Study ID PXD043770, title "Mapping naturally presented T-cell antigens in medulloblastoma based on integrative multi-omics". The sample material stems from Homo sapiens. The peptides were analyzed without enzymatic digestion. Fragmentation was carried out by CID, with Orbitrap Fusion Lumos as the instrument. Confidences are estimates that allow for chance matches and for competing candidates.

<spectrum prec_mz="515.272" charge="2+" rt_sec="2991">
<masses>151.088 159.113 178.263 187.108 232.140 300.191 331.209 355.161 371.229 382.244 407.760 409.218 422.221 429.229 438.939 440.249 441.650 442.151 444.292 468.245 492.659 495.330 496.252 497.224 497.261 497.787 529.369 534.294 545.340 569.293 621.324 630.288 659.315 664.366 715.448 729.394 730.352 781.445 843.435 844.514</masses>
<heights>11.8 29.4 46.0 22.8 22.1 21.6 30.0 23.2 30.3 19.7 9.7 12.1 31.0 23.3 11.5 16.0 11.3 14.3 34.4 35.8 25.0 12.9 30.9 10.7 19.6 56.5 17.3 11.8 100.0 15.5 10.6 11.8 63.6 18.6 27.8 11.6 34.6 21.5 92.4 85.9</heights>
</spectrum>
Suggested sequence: SVLAYSFSR (99%)
Modifications: none | Formula: C47H72N12O14 | Monoisotopic mass: 1028.5291 Da | Order not shown by the fragments: S1-V2, F7-R9
Peak annotations: {"159.113": "a2", "187.108": "b2", "300.191": "b3", "371.229": "b4", "409.218": "y3", "422.221": "y7++", "496.252": "y4", "534.294": "b5", "621.324": "b6", "659.315": "y5", "730.352": "y6", "843.435": "y7"}